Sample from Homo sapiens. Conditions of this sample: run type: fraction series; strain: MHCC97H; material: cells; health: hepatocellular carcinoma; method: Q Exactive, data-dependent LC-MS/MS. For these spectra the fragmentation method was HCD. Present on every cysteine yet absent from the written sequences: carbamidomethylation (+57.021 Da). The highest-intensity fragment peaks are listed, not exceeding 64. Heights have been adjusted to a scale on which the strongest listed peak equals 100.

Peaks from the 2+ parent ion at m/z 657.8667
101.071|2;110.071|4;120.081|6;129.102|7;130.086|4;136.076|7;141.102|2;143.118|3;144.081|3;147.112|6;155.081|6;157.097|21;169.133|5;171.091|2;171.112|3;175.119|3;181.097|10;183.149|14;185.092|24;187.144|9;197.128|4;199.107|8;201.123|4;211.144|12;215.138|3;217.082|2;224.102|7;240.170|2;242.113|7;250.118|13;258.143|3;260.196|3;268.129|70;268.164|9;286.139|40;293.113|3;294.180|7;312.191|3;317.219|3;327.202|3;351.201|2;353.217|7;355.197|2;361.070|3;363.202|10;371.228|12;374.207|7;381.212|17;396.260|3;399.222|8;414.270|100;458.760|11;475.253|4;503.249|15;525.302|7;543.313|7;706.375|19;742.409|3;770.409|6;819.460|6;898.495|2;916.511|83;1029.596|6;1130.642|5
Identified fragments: 147.112 [y1] | 260.196 [y2] | 317.219 [y3] | 414.270 [y4] | 543.313 [y5] | 706.375 [y6] | 819.460 [y7] | 916.511 [y8] | 458.760 [y8²⁺] | 1029.596 [y9] | 1130.642 [y10] | 185.092 [b2] | 286.139 [b3] | 399.222 [b4] | 129.102 [y1-H2O] | 130.086 [y1-NH3] | 396.260 [y4-H2O] | 525.302 [y5-H2O] | 898.495 [y8-H2O] | 268.129 [b3-H2O] | 381.212 [b4-H2O] | 157.097 [a2] | 258.143 [a3] | 371.228 [a4] | 143.118 [internal GL-CO] | 155.081 [internal PG] | 171.112 [internal GL] | 181.097 [internal PT-H2O] | 183.149 [internal LP-CO] | 187.144 [internal TL-CO] | 197.128 [internal TL-H2O] | 199.107 [internal PT] | 211.144 [internal LP] | 215.138 [internal TL] | 268.164 [internal PGL] | 293.113 [internal YE] | 294.180 [internal PTL-H2O] | 312.191 [internal PTL] | 374.207 [internal PIY] | 503.249 [internal PIYE] | 136.076 [Y immonium]
Top candidate: SPTLPIYEPGLK - 99%
Monoisotopic mass: 1313.7231 Da
Protein match: UDP-glucose 6-dehydrogenase (UGDH, O60701)
Residues: 47-58
Organism: Homo sapiens